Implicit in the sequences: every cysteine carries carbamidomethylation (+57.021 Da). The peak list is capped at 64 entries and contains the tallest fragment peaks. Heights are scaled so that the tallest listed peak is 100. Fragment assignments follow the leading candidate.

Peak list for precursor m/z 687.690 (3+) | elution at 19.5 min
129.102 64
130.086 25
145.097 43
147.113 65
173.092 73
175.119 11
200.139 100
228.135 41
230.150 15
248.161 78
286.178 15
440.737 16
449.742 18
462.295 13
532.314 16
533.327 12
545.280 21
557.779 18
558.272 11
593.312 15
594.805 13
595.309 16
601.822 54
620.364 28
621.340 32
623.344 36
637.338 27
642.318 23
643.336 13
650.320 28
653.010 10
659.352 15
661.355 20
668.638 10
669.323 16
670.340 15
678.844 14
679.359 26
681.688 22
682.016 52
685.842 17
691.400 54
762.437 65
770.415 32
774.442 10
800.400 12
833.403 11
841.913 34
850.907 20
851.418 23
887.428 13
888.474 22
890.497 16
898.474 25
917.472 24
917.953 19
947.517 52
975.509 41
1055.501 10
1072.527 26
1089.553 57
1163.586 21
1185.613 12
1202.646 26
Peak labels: {"a2": 200.139, "y2": 248.161, "AT internal": 173.092, "y8": 762.437, "y1": 147.113, "y1-H2O": 129.102, "y7": 691.400, "y10": 947.517, "prec-NH3^3+": 682.016, "AT-CO internal": 145.097, "b2": 228.135, "b16-H2O^2+": 841.913, "b6": 770.415, "y6": 620.364, "b11^2+": 650.320, "y1-NH3": 130.086, "b7": 898.474, "y17^2+": 917.472, "b5": 642.318, "prec-H2O^3+": 681.688, "y12": 1163.586, "b16^2+": 850.907, "b9^2+": 557.779, "b7^2+": 449.742, "b12^2+": 685.842, "y9": 890.497, "b7-H2O^2+": 440.737, "ATI internal": 286.178, "y2-H2O": 230.150, "y4": 462.295, "y5": 533.327, "b15^2+": 800.400}
Top candidate: NIEREKQSEGQAASATITK
ID confidence: 99%
Chemical formula: C84H145N27O33
Cleavages seen: 14 of 18
From protein: B30.2/SPRY domain-containing protein (si:ch211-14a17.10, A0A8P4GA14)
Residues: 938-956
Taxon: Dicentrarchus labrax
Order not fixed by the main ion series: N1-I2, E3-E5, S8-E9

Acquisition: The sample analysed here came from Dicentrarchus labrax. Sample details: material: blood serum. Digested with trypsin. These spectra were measured on Orbitrap Exploris 480.